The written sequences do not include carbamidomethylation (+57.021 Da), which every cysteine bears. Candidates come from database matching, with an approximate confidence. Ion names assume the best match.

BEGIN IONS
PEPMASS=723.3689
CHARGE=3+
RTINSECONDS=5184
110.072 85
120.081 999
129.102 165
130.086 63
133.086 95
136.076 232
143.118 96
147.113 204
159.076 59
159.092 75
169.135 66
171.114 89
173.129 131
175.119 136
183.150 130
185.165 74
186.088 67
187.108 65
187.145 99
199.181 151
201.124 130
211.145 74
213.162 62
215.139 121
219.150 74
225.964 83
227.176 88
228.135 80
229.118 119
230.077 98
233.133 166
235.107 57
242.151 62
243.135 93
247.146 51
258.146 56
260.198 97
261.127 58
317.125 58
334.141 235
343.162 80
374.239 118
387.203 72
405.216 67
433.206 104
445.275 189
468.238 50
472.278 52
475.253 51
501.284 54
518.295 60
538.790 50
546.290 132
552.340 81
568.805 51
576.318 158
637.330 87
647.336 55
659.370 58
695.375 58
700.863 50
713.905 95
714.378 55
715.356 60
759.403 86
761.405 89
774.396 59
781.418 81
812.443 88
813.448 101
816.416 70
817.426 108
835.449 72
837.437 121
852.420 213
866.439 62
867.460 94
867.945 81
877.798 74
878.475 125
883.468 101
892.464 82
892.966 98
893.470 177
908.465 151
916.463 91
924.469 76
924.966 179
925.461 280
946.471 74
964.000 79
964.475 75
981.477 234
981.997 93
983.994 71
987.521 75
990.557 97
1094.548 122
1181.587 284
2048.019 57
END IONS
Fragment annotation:
m/z 147.113: y1 +K
m/z 260.198: y2 +L
m/z 374.239: y3 +N
m/z 445.275: y4 +A
m/z 576.318: y5 +M
m/z 852.420: y7 +EF
m/z 981.477: y8 +E
m/z 1094.548: y9 +L
m/z 1181.587: y10 +S
m/z 334.141: b3 +ADF
m/z 433.206: b4 +V
m/z 546.290: b5 +L
m/z 659.370: b6 +L
m/z 774.396: b7 +D
m/z 987.521: b9 +NV
m/z 129.102: y1-H2O
m/z 130.086: y1-NH3
m/z 159.076: a2
m/z 405.216: a4
m/z 518.295: a5
m/z 317.125: internal-MAN
m/z 343.162: internal-LDN
m/z 475.253: internal-DFVL
m/z 120.081: imm. F
Leading candidate: ADFVLLDNVSLEEFMANLK (confidence 99%)
Modified residues: none | Molecular formula: C98H154N22O31S | Error: -1.0 ppm | Share of listed intensity explained: 36%

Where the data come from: The sample is from Scophthalmus maximus. Conditions of this sample: material: liver lipid droplets; time: 48 hours post-injection; treatment: PBS injection (control). Proteins were subjected to digestion with trypsin. These are HCD spectra acquired on Q Exactive HF.